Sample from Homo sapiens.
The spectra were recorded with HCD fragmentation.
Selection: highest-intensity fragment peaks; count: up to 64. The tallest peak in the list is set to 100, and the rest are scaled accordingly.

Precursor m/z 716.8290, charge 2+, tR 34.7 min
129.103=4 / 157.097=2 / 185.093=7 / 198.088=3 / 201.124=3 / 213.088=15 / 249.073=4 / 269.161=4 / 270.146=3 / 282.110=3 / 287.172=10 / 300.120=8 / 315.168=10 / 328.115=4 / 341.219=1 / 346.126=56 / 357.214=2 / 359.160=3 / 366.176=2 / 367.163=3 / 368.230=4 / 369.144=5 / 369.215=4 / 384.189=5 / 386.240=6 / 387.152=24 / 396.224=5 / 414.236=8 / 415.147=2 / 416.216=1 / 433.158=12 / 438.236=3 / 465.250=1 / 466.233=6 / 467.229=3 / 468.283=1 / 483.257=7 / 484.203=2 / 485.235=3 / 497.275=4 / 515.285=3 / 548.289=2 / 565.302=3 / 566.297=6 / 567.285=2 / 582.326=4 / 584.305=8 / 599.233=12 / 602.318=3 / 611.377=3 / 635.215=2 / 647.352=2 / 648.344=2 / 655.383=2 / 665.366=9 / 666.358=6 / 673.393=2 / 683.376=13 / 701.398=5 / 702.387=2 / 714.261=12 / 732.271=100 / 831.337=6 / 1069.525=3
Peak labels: 129.103 (int(GV-28)), 157.097 (int(GV)), 185.093 (int(PS)), 198.088 (b3-18), 201.124 (int(VT)), 213.088 (int(PD)), 249.073 (y2), 282.110 (int(PSD-18)), 287.172 (a4), 300.120 (int(PSD)), 315.168 (b4), 328.115 (y3-18), 346.126 (y3), 357.214 (int(TGVV)), 386.240 (a5), 387.152 (int(PSDS)), 396.224 (b5-18), 414.236 (b5), 415.147 (y4-18), 433.158 (y4), 484.203 (int(PSDSP)), 497.275 (b6-18), 515.285 (b6), 584.305 (b7-18), 599.233 (int(PSDSPD)), 602.318 (b7), 635.215 (y6), 683.376 (b8-18), 714.261 (y7-18), 732.271 (y7), 831.337 (y8), 1069.525 (b12-18)
Top hit: GTGVVTSVPSDSPDD, 99%
Theoretical neutral mass: 1431.6365 Da
Explained intensity: 76%
Cleavages seen: 9 of 14
Protein's organism: Homo sapiens
Order taken from the database: G1-V4, S10-D11